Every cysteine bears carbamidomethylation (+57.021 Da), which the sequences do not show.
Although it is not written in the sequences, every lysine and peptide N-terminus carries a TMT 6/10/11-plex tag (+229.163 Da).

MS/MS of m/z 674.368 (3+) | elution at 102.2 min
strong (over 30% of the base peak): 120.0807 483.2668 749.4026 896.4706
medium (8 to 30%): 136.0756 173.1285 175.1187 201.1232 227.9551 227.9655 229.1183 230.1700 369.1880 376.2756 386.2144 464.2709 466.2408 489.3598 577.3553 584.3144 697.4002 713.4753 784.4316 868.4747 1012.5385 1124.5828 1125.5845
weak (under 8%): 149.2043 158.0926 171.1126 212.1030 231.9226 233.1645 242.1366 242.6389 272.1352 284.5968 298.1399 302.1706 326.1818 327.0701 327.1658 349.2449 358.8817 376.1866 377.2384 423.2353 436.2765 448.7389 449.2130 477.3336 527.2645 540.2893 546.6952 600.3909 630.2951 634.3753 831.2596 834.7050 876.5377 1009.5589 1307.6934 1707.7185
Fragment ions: {"y1 +R": 175.1187, "y3 +PN": 386.2144, "y4 +P": 483.2668, "y4²⁺": 242.1366, "y5 +T": 584.3144, "y6 +I": 697.4002, "y7 +S": 784.4316, "y9 +DI": 1012.5385, "b1 +F": 377.2384, "b2 +S": 464.2709, "b3 +I": 577.3553, "b4 +G": 634.3753, "b5 +D": 749.4026, "b6 +F": 896.4706, "b7 +L": 1009.5589, "b8 +D": 1124.5828, "y1-NH3": 158.0926, "y2-NH3": 272.1352, "y3-NH3": 369.1880, "y4-NH3": 466.2408, "a1": 349.2449, "a2": 436.2765, "a6": 868.4747, "internal IG": 171.1126, "internal SI-CO": 173.1285, "internal SI": 201.1232, "internal PN": 212.1030, "internal LD": 229.1183, "internal SIT": 302.1706, "internal DFL": 376.1866, "immonium F": 120.0807, "whole tag": 230.1700, "b8 M+1": 1125.5845}
Interpretation: FSIGDFLDISITPPNR (0.99)
Modified residues: only the fixed ones; Chemical formula: C90[13C]4H146N21[15N]O27; Monoisotopic mass: 2020.0832 Da; Intensity explained: 77%; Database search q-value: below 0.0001; Protein match: Histone deacetylase complex subunit SAP18 (Bin1, Q9VEX9); Protein positions: 124-139; Measured neutral mass: 2020.082 Da

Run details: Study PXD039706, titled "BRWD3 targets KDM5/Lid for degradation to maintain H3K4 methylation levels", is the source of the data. Species sampled: Drosophila melanogaster. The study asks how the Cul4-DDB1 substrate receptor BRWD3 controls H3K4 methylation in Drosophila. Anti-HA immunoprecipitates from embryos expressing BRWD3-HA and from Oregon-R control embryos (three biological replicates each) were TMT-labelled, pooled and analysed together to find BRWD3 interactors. Conditions of this sample: material: embryos; time: 18-24 h after egg laying; extract: anti-HA immunoprecipitation; mixed conditions: BRWD3-HA IP and Oregon-R control IP, 3 replicates each. Protein cleavage by trypsin. Which instrument and fragmentation? Orbitrap Fusion and HCD.